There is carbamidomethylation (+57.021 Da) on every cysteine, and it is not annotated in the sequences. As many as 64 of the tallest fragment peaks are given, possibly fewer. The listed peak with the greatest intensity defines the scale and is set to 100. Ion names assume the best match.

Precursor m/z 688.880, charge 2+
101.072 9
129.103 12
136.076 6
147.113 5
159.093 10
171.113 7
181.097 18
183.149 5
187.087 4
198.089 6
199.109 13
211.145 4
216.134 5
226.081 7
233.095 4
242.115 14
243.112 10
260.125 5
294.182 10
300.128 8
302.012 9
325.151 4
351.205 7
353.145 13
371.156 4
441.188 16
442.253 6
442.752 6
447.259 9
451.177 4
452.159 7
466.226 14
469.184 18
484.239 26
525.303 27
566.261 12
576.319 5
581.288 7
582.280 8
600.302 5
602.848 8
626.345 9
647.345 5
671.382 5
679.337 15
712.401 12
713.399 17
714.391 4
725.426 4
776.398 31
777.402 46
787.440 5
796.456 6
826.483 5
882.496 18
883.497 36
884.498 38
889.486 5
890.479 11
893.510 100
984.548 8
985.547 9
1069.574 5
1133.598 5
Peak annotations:
* 129.103 = y1-H2O
* 147.113 = y1
* 242.115 = a3
* 353.145 = b4-H2O
* 371.156 = b4
* 447.259 = y9(2+)
* 466.226 = b5-H2O
* 484.239 = b5
* 525.303 = y5
* 581.288 = b6
* 602.848 = y12(2+)
* 626.345 = y6
* 725.426 = y7
* 796.456 = y8
* 893.510 = y9
* 1133.598 = b12
Likeliest peptide: GDPTLPAVTPPSPK (probable, 90%)
Modifications: none
Elemental formula: C62H101N15O20
Explained intensity: 34%
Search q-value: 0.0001
Protein match: Nascent polypeptide-associated complex subunit alpha, muscle-specific form (NACA, E9PAV3)
Order not fixed by the main ion series: G1-D2, P3-T4, P10-S12

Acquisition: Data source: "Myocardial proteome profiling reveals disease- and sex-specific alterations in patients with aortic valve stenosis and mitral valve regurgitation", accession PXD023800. The analysed material came from Homo sapiens. Experimental condition: run type: pooled QC; method: Q Exactive HF-X, label-free data-dependent acquisition, unfractionated. Proteins were subjected to digestion with trypsin. Fragmentation by HCD.